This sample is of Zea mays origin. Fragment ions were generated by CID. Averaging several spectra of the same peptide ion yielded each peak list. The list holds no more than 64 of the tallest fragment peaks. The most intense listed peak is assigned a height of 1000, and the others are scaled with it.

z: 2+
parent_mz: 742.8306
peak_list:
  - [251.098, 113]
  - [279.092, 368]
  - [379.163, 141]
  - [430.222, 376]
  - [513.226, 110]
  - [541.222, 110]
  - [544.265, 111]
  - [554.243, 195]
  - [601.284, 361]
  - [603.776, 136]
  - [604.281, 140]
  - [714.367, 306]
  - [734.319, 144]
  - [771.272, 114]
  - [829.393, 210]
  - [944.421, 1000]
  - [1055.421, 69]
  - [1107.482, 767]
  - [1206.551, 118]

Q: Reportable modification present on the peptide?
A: Yes. What should be reported: deamidation on N5.

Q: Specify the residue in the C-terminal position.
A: Lysine, K.

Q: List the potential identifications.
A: YDVYN(+0.98)DLGNPDAK
Probability correct: 0.99
Next best: -

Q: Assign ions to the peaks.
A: 944.42 y9, 1107.48 y10, 430.22 y4, 279.09 b2, 601.28 y6, 714.37 y7, 829.39 y8, 554.24 y10++, 604.28 y11++ isotope, 603.78 y11++, 1206.55 y11, 771.27 b6, 251.10 a2, 544.27 y5, 513.23 a4, 541.22 b4, 1055.42 b9

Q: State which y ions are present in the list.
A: y4, y5, y6, y7, y8, y9, y10 and y11.

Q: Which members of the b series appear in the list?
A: b2, b4, b6 and b9.

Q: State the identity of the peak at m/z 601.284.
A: Ion: y6. m/z: 601.284. Corresponds to the last 6 residues (GNPDAK), charge 1+.